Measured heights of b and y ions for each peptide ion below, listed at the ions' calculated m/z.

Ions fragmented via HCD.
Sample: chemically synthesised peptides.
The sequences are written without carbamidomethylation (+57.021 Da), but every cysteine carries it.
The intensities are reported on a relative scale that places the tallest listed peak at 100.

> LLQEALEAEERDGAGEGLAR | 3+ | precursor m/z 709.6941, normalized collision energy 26
175.1190	2	y1
227.1754	26	b2
246.1561	1	y2
301.6665	1	y6 2+
355.2340	14	b3
359.2401	1	y3
416.2616	6	y4
484.2766	5	b4
501.2598	4	y10 2+
545.3042	1	y5
555.3137	7	b5
565.7811	13	y11 2+
602.3256	5	y6
630.3024	12	y12 2+
641.8355	1	b11 2+
665.8209	40	y13 2+
668.3978	2	b6
673.3628	1	y7
699.3490	1	b12 2+
727.8597	1	b13 2+
730.3422	48	y14 2+
763.3783	1	b14 2+
786.8843	56	y15 2+
797.4404	1	b7
822.4028	65	y16 2+
845.4112	2	y9
856.4103	1	b16 2+
868.4775	1	b8
884.9210	1	b17 2+
886.9241	84	y17 2+
950.9534	100	y18 2+
997.5201	1	b9
1001.5123	1	y10
1007.4954	10	y19 2+

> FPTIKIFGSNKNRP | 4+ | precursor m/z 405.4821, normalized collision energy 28
116.0706	5	y1
245.1284	5	b2
257.6584	2	y4 2+
272.1717	3	y2
294.1812	4	b5 2+
307.1630	1	y8 3+
314.6799	3	y5 2+
344.8577	1	y9 3+
346.1761	3	b3
358.1959	3	y6 2+
386.2146	20	y3
386.7067	11	y7 2+
425.2507	4	y11 3+
458.9333	32	y12 3+
459.2602	20	b4
460.2408	40	y8 2+
491.2842	100	y13 3+
514.3096	6	y4
516.7829	20	y9 2+
580.8304	35	y10 2+
587.3552	2	b5
628.3525	4	y5
637.3724	23	y11 2+
687.8962	20	y12 2+
715.3846	4	y6
772.4060	8	y7
919.4744	10	y8
1032.5585	4	y9
1160.6534	1	y10

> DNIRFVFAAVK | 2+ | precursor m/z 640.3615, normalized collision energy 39
147.1128	100	y1
230.0771	13	b2
246.1812	35	y2
317.2183	12	y3
323.6690	2	b5 2+
343.1612	3	b3
373.2032	6	b6 2+
388.2554	5	y4
446.7374	6	b7 2+
499.2623	14	b4
535.3239	4	y5
582.8480	5	y10 2+
634.3923	2	y6
646.3307	11	b5
745.3992	39	b6
781.4607	3	y7
892.4676	47	b7
963.5047	66	b8
1034.5417	83	b9
1133.6102	10	b10

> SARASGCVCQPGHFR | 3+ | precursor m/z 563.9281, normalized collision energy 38
159.0764	7	b2
175.1190	18	y1
230.1268	6	y3 2+
307.1639	16	y5 2+
322.1874	10	y2
345.6530	11	b7 2+
516.2678	18	y4
530.2681	14	b6
613.3205	100	y5
690.2988	45	b7
741.3791	12	y6
789.3672	29	b8
901.4097	17	y7
949.3978	11	b9
1077.4564	4	b10

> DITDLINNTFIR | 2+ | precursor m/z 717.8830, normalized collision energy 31
175.1190	18	y1
229.1183	49	b2
288.2030	7	y2
330.1660	30	b3
435.2714	9	y3
445.1929	40	b4
495.7902	1	y8 2+
536.3191	11	y4
558.2770	18	b5
650.3621	13	y5
671.3610	1	b6
764.4050	100	y6
877.4890	89	y7
990.5731	31	y8
1105.6000	34	y9
1206.6477	41	y10

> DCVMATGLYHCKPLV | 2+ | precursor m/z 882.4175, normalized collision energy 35
231.1703	7	y2
276.0649	100	b2
328.2231	24	y3
375.1333	56	b3
456.3181	12	y4
506.1738	10	b4
577.2109	3	b5
616.3487	11	y5
629.8343	2	y11 2+
678.2585	3	b6
753.4076	14	y6
916.4709	8	y7
1029.5551	2	y8
1086.5764	11	y9
1187.6241	13	y10
1258.6613	12	y11
1389.7018	10	y12

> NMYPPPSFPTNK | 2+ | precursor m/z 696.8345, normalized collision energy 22
147.1128	1	y1
246.0907	26	b2
261.1557	1	y2
395.7083	1	y7 2+
409.1540	58	b3
444.2347	2	y8 2+
459.2562	3	y4
492.7611	45	y9 2+
506.2068	2	b4
574.2928	23	y10 2+
603.2595	1	b5
606.3246	1	y5
639.8130	1	y11 2+
787.3444	1	b7
790.4094	2	y7
887.4622	10	y8
934.4128	1	b8
984.5149	100	y9
1147.5782	9	y10
1246.5562	1	b11

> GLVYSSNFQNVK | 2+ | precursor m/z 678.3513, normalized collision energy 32
147.1128	11	y1
171.1128	61	b2
246.1812	5	y2
270.1812	52	b3
360.2242	22	y3
433.2445	3	b4
488.2827	15	y4
520.2766	1	b5
543.7643	3	y9 2+
635.3511	18	y5
721.3515	1	b7
749.3940	15	y6
836.4261	43	y7
923.4581	100	y8
1086.5215	86	y9
1185.5898	11	y10

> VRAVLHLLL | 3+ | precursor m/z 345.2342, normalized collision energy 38
132.1019	20	y1
256.1768	5	b2
327.2139	7	b3
338.7163	8	b6 2+
426.2823	20	b4
539.3664	100	b5
676.4253	27	b6

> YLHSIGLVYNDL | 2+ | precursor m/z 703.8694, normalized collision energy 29
132.1019	10	y1
247.1288	41	y2
277.1547	1	b2
361.1718	24	y3
392.7213	3	b7 2+
414.2136	21	b3
442.2554	4	b8 2+
501.2456	16	b4
523.7871	3	b9 2+
524.2351	17	y4
580.8086	1	b10 2+
614.3297	17	b5
623.3035	4	y5
638.3220	10	b11 2+
671.3511	32	b6
784.4352	81	b7
793.4091	1	y7
883.5036	100	b8
906.4931	1	y8
1046.5669	22	b9
1130.5841	1	y10
1160.6099	8	b10
1275.6368	8	b11

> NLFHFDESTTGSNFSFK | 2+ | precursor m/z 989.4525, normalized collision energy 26
147.1128	16	y1
228.1343	17	b2
294.1812	13	y2
375.2027	20	b3
381.2133	16	y3
512.2616	38	b4
528.2817	6	y4
642.3246	10	y5
659.3300	24	b5
774.3569	18	b6
786.3781	18	y7
802.3548	100	y14 2+
875.8890	45	y15 2+
887.4258	9	y8
903.3995	11	b7
932.4310	14	y16 2+
988.4734	13	y9
990.4316	53	b8
1075.5055	19	y10
1204.5481	19	y11
1319.5750	41	y12
1466.6434	57	y13
1597.6918	6	b14
1603.7023	24	y14
1750.7708	6	y15